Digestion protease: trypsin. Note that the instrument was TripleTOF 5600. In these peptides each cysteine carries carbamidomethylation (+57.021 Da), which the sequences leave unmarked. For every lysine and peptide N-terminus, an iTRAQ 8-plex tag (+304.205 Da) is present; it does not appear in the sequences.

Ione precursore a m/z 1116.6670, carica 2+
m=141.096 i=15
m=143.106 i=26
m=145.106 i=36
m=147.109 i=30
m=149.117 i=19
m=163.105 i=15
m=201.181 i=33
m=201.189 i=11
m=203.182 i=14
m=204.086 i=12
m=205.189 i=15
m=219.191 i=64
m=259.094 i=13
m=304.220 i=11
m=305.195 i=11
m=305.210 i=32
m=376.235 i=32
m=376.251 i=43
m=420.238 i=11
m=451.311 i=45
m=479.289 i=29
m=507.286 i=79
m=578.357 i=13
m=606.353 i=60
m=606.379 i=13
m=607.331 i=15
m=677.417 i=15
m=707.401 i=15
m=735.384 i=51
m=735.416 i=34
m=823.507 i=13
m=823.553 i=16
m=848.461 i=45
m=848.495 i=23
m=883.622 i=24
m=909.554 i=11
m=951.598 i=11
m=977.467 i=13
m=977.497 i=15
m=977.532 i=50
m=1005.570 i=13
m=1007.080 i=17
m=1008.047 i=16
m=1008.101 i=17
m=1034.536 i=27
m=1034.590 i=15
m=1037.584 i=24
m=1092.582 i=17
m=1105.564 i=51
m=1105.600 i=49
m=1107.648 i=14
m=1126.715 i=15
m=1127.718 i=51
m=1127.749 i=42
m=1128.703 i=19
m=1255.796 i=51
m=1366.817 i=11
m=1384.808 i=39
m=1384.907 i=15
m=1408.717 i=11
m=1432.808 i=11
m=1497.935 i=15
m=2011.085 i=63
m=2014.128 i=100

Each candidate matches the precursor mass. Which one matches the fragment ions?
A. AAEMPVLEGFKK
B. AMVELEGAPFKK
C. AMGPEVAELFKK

AMVELEGAPFKK, labeled B. Matched ions (b and y): 3 for A, 13 for B and 4 for C.

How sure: high, 99%
Explained peaks: y1 +K (451.311); y2 +K (883.622); y4 +PF (1127.749); y6 +GA (1255.796); y8 +LE (1497.935); b1 +A (376.251); b2 +M (507.286); b3 +V (606.353); b4 +E (735.416); b5 +L (848.495); b6 +E (977.532); b7 +G (1034.536); b8 +A (1105.600); y7-H2O (1366.817); a2 (479.289); a3 (578.357); precursor-H2O^2 (1107.648)